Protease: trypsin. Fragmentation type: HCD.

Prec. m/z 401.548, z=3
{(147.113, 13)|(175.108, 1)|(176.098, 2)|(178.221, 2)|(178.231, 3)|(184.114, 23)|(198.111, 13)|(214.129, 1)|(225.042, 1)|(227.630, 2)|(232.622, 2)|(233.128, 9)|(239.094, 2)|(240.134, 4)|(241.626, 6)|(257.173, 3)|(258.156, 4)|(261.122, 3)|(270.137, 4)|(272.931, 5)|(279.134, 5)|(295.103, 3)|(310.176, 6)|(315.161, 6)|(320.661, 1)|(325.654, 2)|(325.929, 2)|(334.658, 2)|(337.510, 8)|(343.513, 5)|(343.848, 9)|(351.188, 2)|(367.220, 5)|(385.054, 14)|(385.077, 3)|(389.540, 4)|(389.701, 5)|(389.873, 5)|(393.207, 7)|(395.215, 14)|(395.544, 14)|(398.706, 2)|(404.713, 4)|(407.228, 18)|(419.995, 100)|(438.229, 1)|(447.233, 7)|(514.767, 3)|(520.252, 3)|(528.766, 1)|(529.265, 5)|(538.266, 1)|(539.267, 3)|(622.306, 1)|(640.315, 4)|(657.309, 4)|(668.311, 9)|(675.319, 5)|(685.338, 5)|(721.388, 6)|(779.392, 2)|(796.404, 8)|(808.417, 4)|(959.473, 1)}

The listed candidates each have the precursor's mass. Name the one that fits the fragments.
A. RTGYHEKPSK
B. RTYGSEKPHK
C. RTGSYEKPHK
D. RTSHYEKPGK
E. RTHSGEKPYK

Answer: E

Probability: 99%
Identified fragments: 147.113 (y1), 198.111 (b3++), 232.622 (b4-H2O++), 241.626 (b4++), 258.156 (b2), 270.137 (b5++), 310.176 (y2), 325.654 (b6-H2O++), 334.658 (b6++), 367.220 (a3), 389.701 (b7-H2O++), 395.215 (b3), 395.544 (p-H2O+++), 398.706 (b7++), 404.713 (y7++), 407.228 (y3), 438.229 (b8-H2O++), 447.233 (b8++), 520.252 (b9-NH3++), 528.766 (b9++), 539.267 (b5), 640.315 (a6), 668.311 (b6), 721.388 (y6), 796.404 (b7), 808.417 (y7)